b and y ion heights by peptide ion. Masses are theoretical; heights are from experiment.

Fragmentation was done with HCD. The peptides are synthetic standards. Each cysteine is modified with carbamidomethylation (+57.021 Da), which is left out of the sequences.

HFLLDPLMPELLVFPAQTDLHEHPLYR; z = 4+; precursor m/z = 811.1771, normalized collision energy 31
175.119	7	y(1)
285.135	4	b(2)
362.195	8	b(6)^2
398.219	3	b(3)
418.737	2	b(7)^2
484.257	3	b(8)^2
511.303	5	b(4)
526.267	7	y(13)^3
532.784	3	b(9)^2
532.785	3	y(8)^2
548.319	15	y(4)
575.290	5	y(14)^3
597.305	7	b(10)^2
608.313	3	y(15)^3
626.330	31	b(5)
653.847	8	b(11)^2
685.378	13	y(5)
704.852	4	y(11)^2
710.389	4	b(12)^2
723.382	10	b(6)
740.371	9	y(12)^2
759.067	17	y(19)^3
788.897	100	y(13)^2
814.421	6	y(6)
836.466	43	b(7)
862.431	70	y(14)^2
911.965	38	y(15)^2
951.480	6	y(7)
967.507	71	b(8)
968.507	57	y(16)^2
1025.049	12	y(17)^2
1064.560	6	b(9)
1064.564	6	y(8)
1089.569	4	b(19)^2
1089.571	4	y(18)^2
1138.097	13	y(19)^2
1179.591	3	y(9)
1193.602	12	b(10)
1280.638	5	y(10)
1306.686	8	b(11)
1419.771	3	b(12)
1576.787	8	y(13)

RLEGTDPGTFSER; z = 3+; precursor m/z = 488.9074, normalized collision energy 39
175.119	28	y(1)
270.192	10	b(2)
304.162	5	y(2)
391.194	28	y(3)
397.196	3	y(7)^2
399.235	21	b(3)
456.257	14	b(4)
538.262	29	y(4)
557.304	13	b(5)
639.310	20	y(5)
672.331	100	b(6)
696.331	34	y(6)
793.384	12	y(7)
826.405	8	b(8)

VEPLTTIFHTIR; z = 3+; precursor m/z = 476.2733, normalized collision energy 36
175.119	19	y(1)
229.118	35	b(2)
263.658	14	y(4)^2
288.203	10	y(2)
337.193	17	y(5)^2
389.251	30	y(3)
393.735	9	y(6)^2
444.259	10	y(7)^2
494.782	17	y(8)^2
526.310	57	y(4)
551.324	7	y(9)^2
673.378	100	y(5)
786.462	41	y(6)
887.510	46	y(7)
988.557	75	y(8)
1101.641	17	y(9)

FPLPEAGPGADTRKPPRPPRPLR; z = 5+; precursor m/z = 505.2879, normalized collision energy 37
175.119	21	y(1)
245.128	60	b(2)
358.213	11	b(3)
368.235	17	y(6)^2
385.256	9	y(3)
490.976	99	y(12)^3
529.318	5	y(13)^3
543.338	9	y(9)^2
572.004	21	y(15)^3
604.355	39	y(16)^3
623.362	52	y(17)^3
647.041	100	y(18)^3
690.056	86	y(19)^3
722.407	16	y(20)^3
735.462	14	y(6)
735.960	7	y(12)^2

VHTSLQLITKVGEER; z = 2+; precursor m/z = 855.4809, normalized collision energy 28
237.135	100	b(2)
304.162	33	y(2)
538.298	23	b(5)
589.294	28	y(5)
666.357	31	b(6)
717.389	24	y(6)
737.417	63	y(13)^2
779.441	27	b(7)
805.947	35	y(14)^2
818.437	68	y(7)
892.525	22	b(8)
1044.605	34	y(9)
1172.663	37	y(10)
1473.827	88	y(13)